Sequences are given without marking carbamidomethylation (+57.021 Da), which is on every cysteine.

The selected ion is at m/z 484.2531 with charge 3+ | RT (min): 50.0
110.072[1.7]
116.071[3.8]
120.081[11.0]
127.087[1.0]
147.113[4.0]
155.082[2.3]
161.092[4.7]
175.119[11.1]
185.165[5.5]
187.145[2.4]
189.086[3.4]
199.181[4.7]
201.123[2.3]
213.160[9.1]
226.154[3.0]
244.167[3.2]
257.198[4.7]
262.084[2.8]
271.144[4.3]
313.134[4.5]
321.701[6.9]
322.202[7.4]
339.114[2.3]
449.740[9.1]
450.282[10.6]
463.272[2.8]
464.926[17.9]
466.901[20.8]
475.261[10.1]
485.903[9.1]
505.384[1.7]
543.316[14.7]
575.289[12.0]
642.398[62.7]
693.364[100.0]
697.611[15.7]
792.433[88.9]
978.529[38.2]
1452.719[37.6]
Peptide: STLGNWVNEFKR [0.99]
Molecular formula: C65H99N19O19 | Bond coverage: 7 of 11 | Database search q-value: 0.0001 | Source protein: Chromatin-remodelling complex ATPase ISWI2 (CHLRE_12g508150v5, Q4JLR9) | Taxon: Chlamydomonas reinhardtii
Matched peaks:
110.072[1.7] n/a
116.071[3.8] n/a
120.081[11.0] imm(F)
127.087[1.0] n/a
147.113[4.0] n/a
155.082[2.3] n/a
161.092[4.7] a2
175.119[11.1] y1
185.165[5.5] n/a
187.145[2.4] n/a
189.086[3.4] b2
199.181[4.7] n/a
201.123[2.3] n/a
213.160[9.1] n/a
226.154[3.0] n/a
244.167[3.2] n/a
257.198[4.7] n/a
262.084[2.8] n/a
271.144[4.3] n/a
313.134[4.5] n/a
321.701[6.9] n/a
322.202[7.4] n/a
339.114[2.3] n/a
449.740[9.1] n/a
450.282[10.6] y3
463.272[2.8] n/a
464.926[17.9] n/a
466.901[20.8] n/a
475.261[10.1] n/a
485.903[9.1] n/a
505.384[1.7] n/a
543.316[14.7] n/a
575.289[12.0] y9^2
642.398[62.7] n/a
693.364[100.0] y5
697.611[15.7] n/a
792.433[88.9] y6
978.529[38.2] y7
1452.719[37.6] n/a

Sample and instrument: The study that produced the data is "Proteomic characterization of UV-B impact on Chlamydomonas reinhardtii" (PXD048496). In terms of species, the sample is from Chlamydomonas reinhardtii. Conditions of this sample: material: cells, membrane-enriched pellet; treatment: UV-B; time: 16 h; medium: High Salt Medium. Enzyme used for proteolysis: trypsin. Data acquired on Q Exactive HF.